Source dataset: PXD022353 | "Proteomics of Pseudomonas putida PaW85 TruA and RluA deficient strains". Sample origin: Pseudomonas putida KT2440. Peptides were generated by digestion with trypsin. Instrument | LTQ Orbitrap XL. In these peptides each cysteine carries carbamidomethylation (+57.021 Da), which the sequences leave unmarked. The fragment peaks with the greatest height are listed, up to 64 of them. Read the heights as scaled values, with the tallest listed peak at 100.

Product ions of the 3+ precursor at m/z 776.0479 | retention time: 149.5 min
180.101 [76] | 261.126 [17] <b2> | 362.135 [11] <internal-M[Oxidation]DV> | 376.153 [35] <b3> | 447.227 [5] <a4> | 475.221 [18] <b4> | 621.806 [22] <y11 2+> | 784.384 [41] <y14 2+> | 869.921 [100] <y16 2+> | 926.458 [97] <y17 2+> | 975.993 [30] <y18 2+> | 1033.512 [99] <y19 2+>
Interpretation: IM[Oxidation]DVLGNPIDEAGPIGEEERR (90%)
Molecular formula: C97H160N28O36S
Error: -2.2 ppm
Intensity explained: 86%
Cleavages seen: 6 of 20
Protein: ATP synthase subunit beta (atpD, Q88BX4)
Residues: 86-106
Protein's organism: Pseudomonas putida
Measured neutral mass: 2325.122 Da